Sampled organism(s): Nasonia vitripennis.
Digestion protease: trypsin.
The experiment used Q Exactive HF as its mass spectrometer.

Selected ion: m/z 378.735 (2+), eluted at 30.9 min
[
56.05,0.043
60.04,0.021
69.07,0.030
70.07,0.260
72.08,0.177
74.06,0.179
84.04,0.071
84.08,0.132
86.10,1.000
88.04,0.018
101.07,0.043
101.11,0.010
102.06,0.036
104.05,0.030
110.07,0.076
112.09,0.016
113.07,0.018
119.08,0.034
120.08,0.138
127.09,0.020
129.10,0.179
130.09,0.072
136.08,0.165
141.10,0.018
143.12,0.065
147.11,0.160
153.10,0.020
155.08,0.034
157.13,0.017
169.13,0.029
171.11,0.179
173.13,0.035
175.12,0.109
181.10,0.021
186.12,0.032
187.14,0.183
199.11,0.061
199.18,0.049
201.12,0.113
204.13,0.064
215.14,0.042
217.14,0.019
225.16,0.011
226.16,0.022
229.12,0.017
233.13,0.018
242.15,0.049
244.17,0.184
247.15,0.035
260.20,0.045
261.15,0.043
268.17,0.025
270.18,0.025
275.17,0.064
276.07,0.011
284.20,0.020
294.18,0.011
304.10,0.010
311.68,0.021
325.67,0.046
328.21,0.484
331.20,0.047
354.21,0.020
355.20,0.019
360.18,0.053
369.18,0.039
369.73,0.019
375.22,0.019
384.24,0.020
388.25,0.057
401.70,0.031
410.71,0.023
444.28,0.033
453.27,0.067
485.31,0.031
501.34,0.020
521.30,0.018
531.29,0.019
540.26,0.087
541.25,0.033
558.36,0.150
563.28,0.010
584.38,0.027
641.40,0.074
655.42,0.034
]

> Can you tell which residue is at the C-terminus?
K (lysine).

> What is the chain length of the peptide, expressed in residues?
Residue count: 8.

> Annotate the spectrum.
70.07,P immonium
74.06,a1
84.08,K-17 immonium
86.10,L/I immonium
101.11,K immonium
127.09,internal PG-28
129.10,y1-18
130.09,y1-17
147.11,y1
155.08,internal PG
171.11,a2
181.10,b2-18
186.12,y2-18
199.11,b2
204.13,y2
242.15,internal LAG
268.17,internal PGL
275.17,y3
284.20,internal GLL
328.21,y7^2+
369.73,precursor-18^2+
388.25,y4
501.34,y5
558.36,y6
655.42,y7

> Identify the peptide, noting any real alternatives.
TPGLLAGK (confident)
Apparently also in the isolation window: IGVLQPK [z=2] - y2 244.17, b3 270.18, y4 485.31, y5 584.38, y6 641.40